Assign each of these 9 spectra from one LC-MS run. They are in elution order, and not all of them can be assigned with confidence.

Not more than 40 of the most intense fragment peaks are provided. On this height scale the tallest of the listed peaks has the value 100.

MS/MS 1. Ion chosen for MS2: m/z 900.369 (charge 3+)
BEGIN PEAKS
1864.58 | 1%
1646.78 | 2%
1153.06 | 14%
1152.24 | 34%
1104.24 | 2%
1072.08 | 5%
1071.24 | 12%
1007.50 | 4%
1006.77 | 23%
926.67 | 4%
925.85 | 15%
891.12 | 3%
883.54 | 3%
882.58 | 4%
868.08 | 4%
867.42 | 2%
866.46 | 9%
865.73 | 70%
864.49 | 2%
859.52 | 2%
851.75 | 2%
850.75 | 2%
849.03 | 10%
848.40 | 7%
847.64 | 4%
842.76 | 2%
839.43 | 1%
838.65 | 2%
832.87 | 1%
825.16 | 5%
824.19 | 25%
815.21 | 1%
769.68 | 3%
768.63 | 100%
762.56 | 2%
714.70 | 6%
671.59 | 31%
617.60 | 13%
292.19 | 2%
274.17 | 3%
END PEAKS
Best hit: unknown

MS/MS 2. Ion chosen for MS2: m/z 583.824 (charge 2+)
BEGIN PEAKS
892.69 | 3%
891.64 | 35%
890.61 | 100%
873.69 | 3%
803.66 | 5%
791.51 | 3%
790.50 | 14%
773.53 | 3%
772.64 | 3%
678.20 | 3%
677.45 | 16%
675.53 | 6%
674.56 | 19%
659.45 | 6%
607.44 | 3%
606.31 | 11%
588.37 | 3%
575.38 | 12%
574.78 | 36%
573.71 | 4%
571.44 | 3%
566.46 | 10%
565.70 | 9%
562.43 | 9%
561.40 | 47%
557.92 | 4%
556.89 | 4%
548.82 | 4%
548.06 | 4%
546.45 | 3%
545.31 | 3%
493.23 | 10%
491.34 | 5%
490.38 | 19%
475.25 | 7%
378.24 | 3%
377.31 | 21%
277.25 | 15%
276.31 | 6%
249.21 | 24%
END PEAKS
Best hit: unidentified

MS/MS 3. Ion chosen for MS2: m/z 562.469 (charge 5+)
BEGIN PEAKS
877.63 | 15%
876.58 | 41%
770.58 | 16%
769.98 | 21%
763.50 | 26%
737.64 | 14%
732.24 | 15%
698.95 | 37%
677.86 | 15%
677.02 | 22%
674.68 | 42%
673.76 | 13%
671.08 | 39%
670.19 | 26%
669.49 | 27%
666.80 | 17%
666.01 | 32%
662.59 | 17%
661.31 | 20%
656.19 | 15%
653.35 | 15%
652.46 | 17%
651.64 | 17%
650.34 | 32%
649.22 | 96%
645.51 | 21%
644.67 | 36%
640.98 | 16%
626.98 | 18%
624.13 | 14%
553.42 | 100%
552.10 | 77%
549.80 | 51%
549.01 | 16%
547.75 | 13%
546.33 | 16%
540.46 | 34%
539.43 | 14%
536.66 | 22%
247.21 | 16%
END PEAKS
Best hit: no reliable match

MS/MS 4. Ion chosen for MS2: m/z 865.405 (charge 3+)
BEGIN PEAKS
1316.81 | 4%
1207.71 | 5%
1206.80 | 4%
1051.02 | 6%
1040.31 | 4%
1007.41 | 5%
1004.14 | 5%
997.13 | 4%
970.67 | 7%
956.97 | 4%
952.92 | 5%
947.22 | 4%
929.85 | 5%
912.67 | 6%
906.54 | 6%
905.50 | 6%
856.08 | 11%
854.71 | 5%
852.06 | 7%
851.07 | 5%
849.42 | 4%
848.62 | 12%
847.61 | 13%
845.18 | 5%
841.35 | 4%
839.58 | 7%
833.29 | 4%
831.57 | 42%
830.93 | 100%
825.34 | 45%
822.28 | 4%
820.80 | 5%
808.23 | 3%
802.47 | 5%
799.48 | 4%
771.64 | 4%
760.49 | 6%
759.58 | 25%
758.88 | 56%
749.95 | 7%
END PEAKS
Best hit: unknown

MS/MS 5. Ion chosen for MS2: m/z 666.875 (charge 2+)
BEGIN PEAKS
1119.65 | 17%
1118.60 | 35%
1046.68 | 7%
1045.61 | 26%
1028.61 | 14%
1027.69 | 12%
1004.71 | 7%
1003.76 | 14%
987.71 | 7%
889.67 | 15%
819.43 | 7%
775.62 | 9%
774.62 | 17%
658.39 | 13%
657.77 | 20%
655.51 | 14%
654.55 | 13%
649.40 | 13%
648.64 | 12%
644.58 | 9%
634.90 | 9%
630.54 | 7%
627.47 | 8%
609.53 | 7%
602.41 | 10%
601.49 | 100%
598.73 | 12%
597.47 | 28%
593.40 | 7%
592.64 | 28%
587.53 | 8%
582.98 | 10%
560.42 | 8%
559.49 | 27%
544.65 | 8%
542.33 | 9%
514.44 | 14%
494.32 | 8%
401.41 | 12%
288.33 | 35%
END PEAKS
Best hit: unidentified

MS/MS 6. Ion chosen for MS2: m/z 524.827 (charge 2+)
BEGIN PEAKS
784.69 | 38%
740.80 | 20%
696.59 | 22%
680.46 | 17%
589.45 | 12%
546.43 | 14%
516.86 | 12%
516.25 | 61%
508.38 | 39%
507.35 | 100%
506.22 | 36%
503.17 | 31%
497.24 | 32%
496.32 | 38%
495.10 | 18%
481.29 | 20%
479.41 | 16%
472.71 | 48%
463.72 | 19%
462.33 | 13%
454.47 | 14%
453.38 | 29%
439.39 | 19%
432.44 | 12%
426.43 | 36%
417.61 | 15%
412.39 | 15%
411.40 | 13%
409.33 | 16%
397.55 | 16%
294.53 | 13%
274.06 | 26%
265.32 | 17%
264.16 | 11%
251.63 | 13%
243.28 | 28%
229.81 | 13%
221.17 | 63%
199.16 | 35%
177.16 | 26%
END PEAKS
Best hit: unknown

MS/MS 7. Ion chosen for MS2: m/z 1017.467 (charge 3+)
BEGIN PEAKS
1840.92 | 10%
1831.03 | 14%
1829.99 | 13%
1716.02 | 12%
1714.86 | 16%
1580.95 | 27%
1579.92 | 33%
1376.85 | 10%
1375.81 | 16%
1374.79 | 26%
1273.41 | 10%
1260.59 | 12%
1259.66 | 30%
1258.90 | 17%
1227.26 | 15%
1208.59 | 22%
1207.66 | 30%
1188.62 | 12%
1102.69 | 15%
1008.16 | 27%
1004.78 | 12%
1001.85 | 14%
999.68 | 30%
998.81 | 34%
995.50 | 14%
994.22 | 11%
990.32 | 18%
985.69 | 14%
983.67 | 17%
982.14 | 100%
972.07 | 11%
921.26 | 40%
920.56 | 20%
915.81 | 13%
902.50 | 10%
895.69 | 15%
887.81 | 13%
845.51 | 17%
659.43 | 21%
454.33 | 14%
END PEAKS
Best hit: no reliable match

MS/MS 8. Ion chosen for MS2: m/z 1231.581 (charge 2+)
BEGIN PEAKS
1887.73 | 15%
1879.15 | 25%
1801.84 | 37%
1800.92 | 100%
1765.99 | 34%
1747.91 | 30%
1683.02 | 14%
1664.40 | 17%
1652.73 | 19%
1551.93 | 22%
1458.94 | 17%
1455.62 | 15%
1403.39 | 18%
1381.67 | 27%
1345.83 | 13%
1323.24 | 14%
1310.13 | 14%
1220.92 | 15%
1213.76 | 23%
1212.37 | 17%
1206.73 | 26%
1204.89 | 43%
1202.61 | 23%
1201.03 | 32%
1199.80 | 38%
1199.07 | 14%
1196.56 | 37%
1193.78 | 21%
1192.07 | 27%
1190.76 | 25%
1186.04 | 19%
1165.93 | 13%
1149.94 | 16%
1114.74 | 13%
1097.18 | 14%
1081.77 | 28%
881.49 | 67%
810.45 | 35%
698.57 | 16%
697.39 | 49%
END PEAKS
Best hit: SM(+15.99)SINLPM(+15.99)SC(+57.02)LDSIALGFNFGR (confidence 90%)
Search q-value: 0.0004
Explained peaks:
697.39,y6
698.57,y6 isotope
810.45,y7
881.49,y8
1081.77,y10
1114.74,y20 2+
1196.56,y11
1381.67,b12
1652.73,b15
1747.91,b16-H2O
1765.99,b16
1800.92,y16
1801.84,y16 isotope

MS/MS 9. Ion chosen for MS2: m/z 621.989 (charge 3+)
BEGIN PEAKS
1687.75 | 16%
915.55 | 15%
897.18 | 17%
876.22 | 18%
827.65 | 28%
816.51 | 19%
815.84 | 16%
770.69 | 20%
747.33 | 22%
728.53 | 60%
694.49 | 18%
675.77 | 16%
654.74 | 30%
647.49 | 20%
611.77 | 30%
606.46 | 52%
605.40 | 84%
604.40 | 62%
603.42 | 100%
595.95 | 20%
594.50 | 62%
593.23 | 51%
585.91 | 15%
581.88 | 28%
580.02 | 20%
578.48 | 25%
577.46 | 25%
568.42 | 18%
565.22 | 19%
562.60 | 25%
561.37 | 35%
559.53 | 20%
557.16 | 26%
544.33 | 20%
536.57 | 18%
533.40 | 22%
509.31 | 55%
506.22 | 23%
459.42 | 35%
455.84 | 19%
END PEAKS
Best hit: not identified

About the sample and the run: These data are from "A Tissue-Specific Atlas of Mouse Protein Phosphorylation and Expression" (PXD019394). The sample was prepared from Mus musculus. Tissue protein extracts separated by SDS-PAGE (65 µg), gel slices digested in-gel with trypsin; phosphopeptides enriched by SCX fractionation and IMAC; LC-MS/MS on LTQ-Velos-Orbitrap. Recorded for this sample: run type: fraction series; material: brain; extract: whole proteome, in-gel tryptic digest; fraction: 2. The enzyme used for digestion was trypsin. For these spectra the fragmentation method was CID. Fragment m/z values are accurate only to about 0.5.